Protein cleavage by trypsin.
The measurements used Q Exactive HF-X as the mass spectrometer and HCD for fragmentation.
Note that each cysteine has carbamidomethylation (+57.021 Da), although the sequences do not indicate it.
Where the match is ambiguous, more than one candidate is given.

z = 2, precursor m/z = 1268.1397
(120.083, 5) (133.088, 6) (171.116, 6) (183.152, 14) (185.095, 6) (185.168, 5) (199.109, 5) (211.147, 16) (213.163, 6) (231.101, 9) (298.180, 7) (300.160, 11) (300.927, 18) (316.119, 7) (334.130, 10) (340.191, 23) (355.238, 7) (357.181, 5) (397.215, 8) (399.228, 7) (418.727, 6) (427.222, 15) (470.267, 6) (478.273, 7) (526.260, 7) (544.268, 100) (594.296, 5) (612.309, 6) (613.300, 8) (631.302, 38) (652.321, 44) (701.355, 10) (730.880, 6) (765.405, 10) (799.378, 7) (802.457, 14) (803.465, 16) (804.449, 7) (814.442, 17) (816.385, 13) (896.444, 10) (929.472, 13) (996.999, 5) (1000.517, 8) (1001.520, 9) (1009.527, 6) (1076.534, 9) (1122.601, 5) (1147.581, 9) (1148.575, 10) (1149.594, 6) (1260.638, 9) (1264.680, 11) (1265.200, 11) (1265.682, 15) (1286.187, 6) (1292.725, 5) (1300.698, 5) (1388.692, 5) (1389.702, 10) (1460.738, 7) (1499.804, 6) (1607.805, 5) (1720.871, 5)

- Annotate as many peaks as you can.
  {"y3": 334.130, "y5": 544.268, "y6": 631.302, "y8": 816.385, "y9": 929.472, "y10": 1076.534, "y11": 1147.581, "b2": 231.101, "b6": 701.355, "b7": 814.442, "b8": 1000.517, "b10": 1260.638, "b11": 1388.692, "y3-H2O": 316.119, "y5-H2O": 526.260, "internal-SPL": 298.180, "internal-LEG": 300.160, "internal-PLE": 340.191, "internal-PLEG": 397.215, "internal-SPLE": 427.222, "immonium F": 120.083, "b8 iso1": 1001.520, "y11 iso1": 1148.575}

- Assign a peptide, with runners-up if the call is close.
  1. TEIDKNIWM(ox)LQAFLGQSPLEGE, probability 99%